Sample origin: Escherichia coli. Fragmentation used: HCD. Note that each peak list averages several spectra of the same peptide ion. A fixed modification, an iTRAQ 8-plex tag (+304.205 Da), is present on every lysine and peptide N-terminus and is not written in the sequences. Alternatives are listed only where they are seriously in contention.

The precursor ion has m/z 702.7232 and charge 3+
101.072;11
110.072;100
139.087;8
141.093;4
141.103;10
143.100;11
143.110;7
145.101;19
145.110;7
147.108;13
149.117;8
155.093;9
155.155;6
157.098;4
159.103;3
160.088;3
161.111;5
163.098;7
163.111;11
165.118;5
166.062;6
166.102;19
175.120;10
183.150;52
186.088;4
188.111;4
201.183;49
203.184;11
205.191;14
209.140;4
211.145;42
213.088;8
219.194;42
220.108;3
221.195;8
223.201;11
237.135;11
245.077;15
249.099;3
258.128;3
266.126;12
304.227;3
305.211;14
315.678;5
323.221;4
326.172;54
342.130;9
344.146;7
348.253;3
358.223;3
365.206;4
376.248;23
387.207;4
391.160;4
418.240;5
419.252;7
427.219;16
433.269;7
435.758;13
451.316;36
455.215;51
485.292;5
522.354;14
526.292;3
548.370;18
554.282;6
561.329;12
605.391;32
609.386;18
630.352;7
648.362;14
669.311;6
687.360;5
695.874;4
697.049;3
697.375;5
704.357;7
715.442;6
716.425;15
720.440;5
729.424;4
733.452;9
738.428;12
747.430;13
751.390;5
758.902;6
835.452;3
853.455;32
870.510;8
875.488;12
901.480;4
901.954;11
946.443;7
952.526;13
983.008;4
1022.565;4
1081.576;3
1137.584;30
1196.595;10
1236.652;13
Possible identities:
#1 AGQSVQFDVHQGPK | 99%
Mods: only the fixed ones | Elemental formula: C79[13C]14H148N26[15N]2O27 | Theoretical neutral mass: 2105.1479 Da | Share of listed intensity explained: 34% | Cleavages seen: 13 of 13 | Taxon: Escherichia coli | Stretches of unproven order: none
Fragment matches: 101.072 [Imm-Q]; 110.072 [Imm-H]; 305.211 [intact tag]; 348.253 [a1]; 376.248 [b1]; 391.160 [int(QFD)]; 433.269 [b2]; 435.758 [y5++]; 451.316 [y1]; 485.292 [y6++]; 548.370 [y2]; 561.329 [b3]; 605.391 [y3]; 630.352 [b4-H2O]; 648.362 [b4]; 687.360 [b10++]; 697.049 [p-NH3+++]; 697.375 [p-NH3+++ M+1]; 715.442 [y4-H2O]; 716.425 [y4-NH3]; 729.424 [b5-H2O]; 733.452 [y4]; 747.430 [b5]; 751.390 [b11++]; 870.510 [y5]; 875.488 [b6]; 1022.565 [b7]; 1137.584 [b8]; 1236.652 [b9]